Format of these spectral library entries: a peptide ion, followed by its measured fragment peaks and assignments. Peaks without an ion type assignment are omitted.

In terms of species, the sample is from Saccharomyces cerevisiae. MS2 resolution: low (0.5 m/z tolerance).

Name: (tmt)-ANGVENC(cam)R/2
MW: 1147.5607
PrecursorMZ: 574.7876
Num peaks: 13
415.1 128 b2
432.1 85 y3-NH3
449.2 355 y3
472.2 113 b3
566.1 999 parent-H2O²⁺
672.3 106 a5
677.3 84 y5
700.2 337 b5
701.3 152 b5 isotope
814.3 204 b6
815.2 72 b6 isotope
848.2 66 y7
974.3 184 b7
Est. probability: 95%

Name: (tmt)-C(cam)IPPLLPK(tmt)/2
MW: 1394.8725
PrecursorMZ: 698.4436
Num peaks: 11
376.2 97 y1
390.0 447 b1
473.2 545 y2
475.2 180 a2
503.2 798 b2
504.1 125 b2 isotope
679.3 224 b4-H2O
689.8 696 parent-H2O²⁺
893.4 999 y6
923.4 237 b6
1020.6 84 b7
Est. probability: 95%

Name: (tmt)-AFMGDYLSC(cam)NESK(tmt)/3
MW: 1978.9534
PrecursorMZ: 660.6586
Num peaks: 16
376.4 199 y1 or b5²⁺
463.1 547 y2
477.3 141 y6²⁺
514.1 203 b7²⁺
557.8 113 b8²⁺
592.3 132 y3
629.0 132 b9-H2O²⁺
655.0 123 parent-H2O³⁺
706.3 116 y4
707.3 67 y4 isotope
751.4 111 b5
759.5 999 b11²⁺
866.4 77 y5
914.3 97 b6
953.5 94 y6
1027.3 139 b7
Est. probability: 99%

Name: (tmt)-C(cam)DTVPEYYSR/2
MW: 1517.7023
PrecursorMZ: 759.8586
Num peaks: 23
390.1 210 b1
505.0 905 b2
506.2 69 b2 isotope
588.2 733 y4
589.3 129 y4 isotope
606.1 280 b3
677.2 129 a4
705.3 999 b4
706.5 143 b4 isotope
717.3 92 y5
750.7 693 parent-H2O²⁺
797.3 108 y6-NH3
814.2 492 y6
913.3 85 y7 or b6-H2O
931.3 882 b6
1014.4 822 y8
1015.3 211 y8 isotope
1094.3 383 b7
1095.3 66 b7 isotope
1129.3 194 y9
1130.3 79 y9 isotope
1257.4 72 b8
1344.5 140 b9
Est. probability: 99%